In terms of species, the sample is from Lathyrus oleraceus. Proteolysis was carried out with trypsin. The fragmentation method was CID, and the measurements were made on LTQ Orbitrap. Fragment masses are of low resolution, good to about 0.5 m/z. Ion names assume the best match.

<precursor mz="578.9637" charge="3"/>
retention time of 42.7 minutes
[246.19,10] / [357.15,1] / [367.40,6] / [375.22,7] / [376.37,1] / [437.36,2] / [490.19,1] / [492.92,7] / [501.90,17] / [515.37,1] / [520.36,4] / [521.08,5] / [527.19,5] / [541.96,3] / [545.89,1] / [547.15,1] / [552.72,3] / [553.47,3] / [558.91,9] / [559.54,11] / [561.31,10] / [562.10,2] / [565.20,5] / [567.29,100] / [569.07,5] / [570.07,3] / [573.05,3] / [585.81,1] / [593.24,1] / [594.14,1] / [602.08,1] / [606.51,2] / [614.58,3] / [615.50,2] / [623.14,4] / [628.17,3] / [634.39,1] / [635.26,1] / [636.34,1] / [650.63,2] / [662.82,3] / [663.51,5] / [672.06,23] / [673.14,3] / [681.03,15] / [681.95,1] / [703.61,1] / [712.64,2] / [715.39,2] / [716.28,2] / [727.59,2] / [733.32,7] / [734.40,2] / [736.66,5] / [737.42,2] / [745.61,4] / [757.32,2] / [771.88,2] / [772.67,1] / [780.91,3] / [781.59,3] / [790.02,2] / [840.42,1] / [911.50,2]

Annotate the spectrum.
y2: 246.19
y3: 375.22
y3 M+1: 376.37
y7^2+: 437.36
y8^2+: 501.90
y9^2+: 559.54
b11-H2O^2+: 672.06
b11^2+: 681.03
b6-H2O: 715.39
b6: 733.32
b6 M+1: 734.40
b12^2+: 745.61
b13^2+: 780.91

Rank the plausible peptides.
HRRPADENIRDEAR
Match confidence: confident